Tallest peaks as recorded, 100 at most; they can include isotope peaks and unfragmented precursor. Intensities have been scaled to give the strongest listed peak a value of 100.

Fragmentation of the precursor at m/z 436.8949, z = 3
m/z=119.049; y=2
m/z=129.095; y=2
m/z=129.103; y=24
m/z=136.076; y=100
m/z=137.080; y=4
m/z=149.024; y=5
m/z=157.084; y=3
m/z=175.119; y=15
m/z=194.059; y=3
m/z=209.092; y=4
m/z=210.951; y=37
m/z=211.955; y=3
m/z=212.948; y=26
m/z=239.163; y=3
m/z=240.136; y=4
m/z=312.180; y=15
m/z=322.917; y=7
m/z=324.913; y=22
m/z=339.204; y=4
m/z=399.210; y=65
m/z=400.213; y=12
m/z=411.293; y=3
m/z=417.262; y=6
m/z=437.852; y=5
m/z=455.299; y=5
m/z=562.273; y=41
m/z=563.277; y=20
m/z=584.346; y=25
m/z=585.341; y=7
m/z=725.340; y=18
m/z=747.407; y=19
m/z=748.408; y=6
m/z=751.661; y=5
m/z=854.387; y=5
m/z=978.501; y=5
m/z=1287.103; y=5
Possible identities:
* KQVVEYYSHR - very high
PTMs: none | Formula: C59H89N17O17 | Calculated monoisotopic mass: 1307.6622 Da | Protein's organism: Homo sapiens | Measured neutral mass: 1307.663 Da
Peak assignments:
  136.076 immonium Y
  137.080 immonium Y iso1
  175.119 y1
  240.136 b2-NH3
  312.180 y2
  339.204 b3-NH3
  399.210 y3
  400.213 y3 iso1
  455.299 b4
  562.273 y4
  563.277 y4 iso1
  584.346 b5
  725.340 y5
  747.407 b6
  748.408 b6 iso1
  854.387 y6

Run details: The sample was taken from Homo sapiens. Fragmentation | HCD.